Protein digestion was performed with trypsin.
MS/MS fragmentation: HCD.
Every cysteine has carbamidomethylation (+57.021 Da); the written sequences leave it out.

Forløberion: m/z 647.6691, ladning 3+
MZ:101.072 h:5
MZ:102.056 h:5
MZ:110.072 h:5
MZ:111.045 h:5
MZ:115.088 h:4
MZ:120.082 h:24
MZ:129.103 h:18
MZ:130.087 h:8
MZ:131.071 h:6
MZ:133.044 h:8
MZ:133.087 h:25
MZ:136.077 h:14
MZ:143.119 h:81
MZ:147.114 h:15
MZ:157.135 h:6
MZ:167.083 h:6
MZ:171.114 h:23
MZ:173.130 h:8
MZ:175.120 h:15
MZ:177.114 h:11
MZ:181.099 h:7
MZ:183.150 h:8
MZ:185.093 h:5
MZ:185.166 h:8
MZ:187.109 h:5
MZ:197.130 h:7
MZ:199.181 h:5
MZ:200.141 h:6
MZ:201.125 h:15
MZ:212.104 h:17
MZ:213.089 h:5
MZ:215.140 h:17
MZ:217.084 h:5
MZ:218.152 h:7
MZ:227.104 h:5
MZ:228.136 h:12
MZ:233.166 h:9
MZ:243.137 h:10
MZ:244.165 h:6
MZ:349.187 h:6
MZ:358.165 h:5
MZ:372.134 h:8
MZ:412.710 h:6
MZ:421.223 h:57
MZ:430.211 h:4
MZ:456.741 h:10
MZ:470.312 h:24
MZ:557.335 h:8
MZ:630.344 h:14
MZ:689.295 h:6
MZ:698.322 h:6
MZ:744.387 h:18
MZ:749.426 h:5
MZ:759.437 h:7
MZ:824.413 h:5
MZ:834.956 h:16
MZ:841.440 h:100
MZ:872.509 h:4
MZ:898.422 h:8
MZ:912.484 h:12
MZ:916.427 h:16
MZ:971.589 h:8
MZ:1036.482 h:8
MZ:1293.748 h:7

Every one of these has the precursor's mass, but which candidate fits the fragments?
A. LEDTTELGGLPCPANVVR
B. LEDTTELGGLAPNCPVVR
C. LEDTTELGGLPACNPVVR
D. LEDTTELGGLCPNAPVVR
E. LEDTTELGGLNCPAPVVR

LEDTTELGGLAPNCPVVR, choice B. In terms of matched b and y ions, the counts are 7 for A, 12 for B, 9 for C, 8 for D and 8 for E.

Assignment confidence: firm
Fragment ions:
ion	m/z
y1	175.12
y4	470.31
y5	630.34
y6	744.39
y7	841.44
y7²⁺	421.22
y8	912.48
y8²⁺	456.74
b2	243.14
b3	358.17
b6	689.30
b9	916.43
y7-NH3	824.41
y7-NH3²⁺	412.71
b9-H2O	898.42
a2	215.14
internal-LGG	228.14
internal-PNC	372.13
immonium E	102.06
immonium C(cam)	133.04